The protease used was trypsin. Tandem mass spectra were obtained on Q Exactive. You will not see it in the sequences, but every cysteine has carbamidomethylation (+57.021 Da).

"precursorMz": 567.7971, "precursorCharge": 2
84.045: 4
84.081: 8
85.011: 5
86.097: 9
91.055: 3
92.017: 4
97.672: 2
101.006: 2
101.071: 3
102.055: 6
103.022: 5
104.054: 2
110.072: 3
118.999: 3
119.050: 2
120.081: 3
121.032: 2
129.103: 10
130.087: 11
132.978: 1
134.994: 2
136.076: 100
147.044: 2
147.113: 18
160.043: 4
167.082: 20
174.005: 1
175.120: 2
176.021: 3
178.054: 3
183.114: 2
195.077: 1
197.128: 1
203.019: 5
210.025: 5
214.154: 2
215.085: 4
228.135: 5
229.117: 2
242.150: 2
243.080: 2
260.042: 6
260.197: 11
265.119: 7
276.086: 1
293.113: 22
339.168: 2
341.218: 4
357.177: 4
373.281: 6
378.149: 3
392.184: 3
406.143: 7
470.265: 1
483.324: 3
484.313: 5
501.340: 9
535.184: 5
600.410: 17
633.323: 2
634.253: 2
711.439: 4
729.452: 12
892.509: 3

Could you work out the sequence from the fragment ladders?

The precursor's neutral mass is 1133.580 Da, given m/z 567.7971 and charge 2+.

Beginning at water plus a proton (19.018), read the y ions from the C-terminus:
y1 147.113: +128.095 = K
y2 260.197: +113.084 = L/I
y3 373.281: +113.084 = L/I
y4 501.340: +128.059 = Q
y5 600.410: +99.070 = V
y6 729.452: +129.042 = E
y7 892.509: +163.057 = Y
Gap between the last y ion and the whole peptide (MH+): 242.08 = a gap that this step does not resolve

b series (read from the N-terminus; start 1.007, a proton):
b 243.080: +242.073 = a gap that this step does not resolve
b 406.143: +163.063 = Y
b 535.184: +129.041 = E
b 634.253: +99.069 = V

So far the sequence reads (242.073 Da)YEVQLLK, with masses in place of the unread parts. Any L could be I.

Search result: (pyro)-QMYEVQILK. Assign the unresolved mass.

242.073 Da is (pyro)-QM, whose residues add up to 242.073.
Peptide mass: 1133.579 Da (calculated).

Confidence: 99%
Identified fragments:
m/z 84.045: a1
m/z 84.081: immonium K-NH3
m/z 86.097: immonium L/I
m/z 101.071: immonium Q
m/z 102.055: immonium E
m/z 104.054: immonium M
m/z 129.103: y1-H2O
m/z 130.087: y1-NH3
m/z 136.076: immonium Y
m/z 147.113: y1
m/z 214.154: int QI-CO
m/z 215.085: a2
m/z 228.135: int VQ
m/z 229.117: int EV
m/z 242.150: int QI
m/z 243.080: b2
m/z 260.197: y2
m/z 265.119: int YE-CO
m/z 293.113: int YE
m/z 339.168: int EVQ-H2O
m/z 341.218: int VQI
m/z 357.177: int EVQ
m/z 373.281: y3
m/z 378.149: a3
m/z 392.184: int YEV
m/z 406.143: b3
m/z 470.265: int EVQI
m/z 484.313: y4-NH3
m/z 501.340: y4
m/z 535.184: b4
m/z 600.410: y5
m/z 634.253: b5
m/z 711.439: y6-H2O
m/z 729.452: y6
m/z 892.509: y7